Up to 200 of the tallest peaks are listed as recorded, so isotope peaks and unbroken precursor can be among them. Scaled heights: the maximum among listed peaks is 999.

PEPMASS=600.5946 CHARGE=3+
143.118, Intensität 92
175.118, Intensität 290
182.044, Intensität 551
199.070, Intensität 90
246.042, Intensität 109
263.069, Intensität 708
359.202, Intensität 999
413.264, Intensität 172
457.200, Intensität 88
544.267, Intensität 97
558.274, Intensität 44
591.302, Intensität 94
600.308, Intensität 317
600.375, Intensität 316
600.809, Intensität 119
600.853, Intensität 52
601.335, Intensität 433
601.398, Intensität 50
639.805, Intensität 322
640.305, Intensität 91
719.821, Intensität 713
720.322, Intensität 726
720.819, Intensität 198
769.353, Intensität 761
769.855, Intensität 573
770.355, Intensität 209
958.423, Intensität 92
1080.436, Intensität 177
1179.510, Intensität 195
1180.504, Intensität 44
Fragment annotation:
  175.118 y1
  199.070 b2-CH4SO
  263.069 b2
  359.202 y3
  457.200 y4-NH3
  558.274 y9++
  639.805 y10++
  640.305 y10++ M+1
  719.821 y11++
  720.322 y11++ M+1
  720.819 y11++ M+2
  769.353 y12++
  769.855 y12++ M+1
  770.355 y12++ M+2
Rank 1: DM[Oxidation]VC[Carbamidomethyl]YQEEVRDPSR - 90%
Mods: oxidation on M2 and carbamidomethylation on C4; Monoisotopic mass: 1798.7614 Da; Mass error: +0.3 ppm; Intensity explained: 67%; Bonds covered: 6 of 13; Observed mass: 1798.762 Da

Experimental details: The protease used was trypsin. Instrument of acquisition: Q Exactive HF.